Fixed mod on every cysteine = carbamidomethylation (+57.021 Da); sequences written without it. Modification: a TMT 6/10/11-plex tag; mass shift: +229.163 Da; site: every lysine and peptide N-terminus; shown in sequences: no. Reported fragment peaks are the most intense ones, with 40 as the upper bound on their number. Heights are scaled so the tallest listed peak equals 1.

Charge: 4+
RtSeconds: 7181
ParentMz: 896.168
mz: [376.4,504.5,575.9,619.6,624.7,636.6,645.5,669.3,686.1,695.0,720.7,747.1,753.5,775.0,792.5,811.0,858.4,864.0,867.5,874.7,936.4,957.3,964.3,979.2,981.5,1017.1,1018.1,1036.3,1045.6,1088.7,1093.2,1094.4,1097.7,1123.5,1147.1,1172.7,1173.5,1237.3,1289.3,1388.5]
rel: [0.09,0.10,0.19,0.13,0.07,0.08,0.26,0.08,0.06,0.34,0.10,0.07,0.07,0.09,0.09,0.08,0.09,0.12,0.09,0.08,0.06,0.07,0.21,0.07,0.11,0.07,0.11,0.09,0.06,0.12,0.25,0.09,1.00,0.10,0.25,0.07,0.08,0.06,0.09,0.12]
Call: DSCQGDSGGPVVCN[+0.9840]GQLQGVVSWGDGCAQK
Estimated confidence: probable, 95%
Alternative assignments: DSCQGDSGGPVVCNGQ[+0.9840]LQGVVSWGDGCAQK (unlikely, 5%)
Mods: deamidation on N14
Explained intensity: 77%
Bonds covered: 16 of 29
Residues the ladder does not order: D1-S7, P10-V11, N14-Q16, G19-V20, G24-D25, G26-A28
Peak labels (best match): 376.4 -> y1, 504.5 -> y2, 792.5 -> y5, 964.3 -> y7, 575.9 -> y8++, 1237.3 -> y9, 619.6 -> y9++, 747.1 -> y12++, 811.0 -> y13++, 867.5 -> y14++, 1097.7 -> y18++, 1147.1 -> y19++, 979.2 -> b7, 1036.3 -> b8, 1093.2 -> b9, 1289.3 -> b11, 645.5 -> b11++, 1388.5 -> b12, 695.0 -> b12++, 775.0 -> b13++, 981.5 -> b17++, 1045.6 -> b18++, 1123.5 -> b20++, 1088.7 -> y18-H2O++, 1094.4 -> b9 13C

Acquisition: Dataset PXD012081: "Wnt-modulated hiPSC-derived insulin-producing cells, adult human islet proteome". The sample was obtained from Homo sapiens. Cells and islets lysed, FASP digestion, TMT 11-plex labelling, offline basic pH reversed-phase fractionation into 12 fractions; nanoLC (Accucore C18, 2.5 h gradient) on Orbitrap Fusion with multi-notch SPS-MS3 quantification. Peptides were generated by digestion with trypsin. The instrument in this experiment was Orbitrap Fusion; ions were fragmented by CID. Low-resolution MS/MS; allow 0.5 m/z on fragment masses.